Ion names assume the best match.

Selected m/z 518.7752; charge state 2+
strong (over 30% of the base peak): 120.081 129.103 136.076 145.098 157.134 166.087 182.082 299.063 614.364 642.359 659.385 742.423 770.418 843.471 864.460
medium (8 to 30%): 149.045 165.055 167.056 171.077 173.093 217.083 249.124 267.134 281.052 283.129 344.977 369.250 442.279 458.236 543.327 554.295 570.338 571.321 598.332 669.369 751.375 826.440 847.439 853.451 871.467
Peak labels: 120.081 [imm(F)] | 145.098 [a2] | 166.087 [y1] | 173.093 [b2] | 249.124 [y2-H2O] | 267.134 [y2] | 442.279 [b4] | 543.327 [a5] | 554.295 [b5-NH3] | 571.321 [b5] | 614.364 [a6] | 642.359 [b6] | 742.423 [a7] | 751.375 [y6] | 770.418 [b7] | 843.471 [a8] | 847.439 [y7-NH3] | 853.451 [b8-H2O] | 864.460 [y7] | 871.467 [b8]
Peptide: TAIREAQTF 99%
PTMs: none
Precursor mass error: +0.9 ppm
Matched intensity: 62%
Bonds covered: 7 of 8
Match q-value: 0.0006
Protein match: Tyrosine-protein kinase BAZ1B (BAZ1B, Q9UIG0)
Residues: 1154-1162
Organism: Homo sapiens
Precursor neutral mass: 1035.536 Da

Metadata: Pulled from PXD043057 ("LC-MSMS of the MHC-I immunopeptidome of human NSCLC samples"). Source organism: Homo sapiens. Experimental condition: material: lung tumor tissue; clinical group: non-small cell lung carcinoma; extract: MHC class I immunoprecipitation (W6/32), eluted peptides. The peptides were measured without protease digestion. These spectra were measured on orbitrap.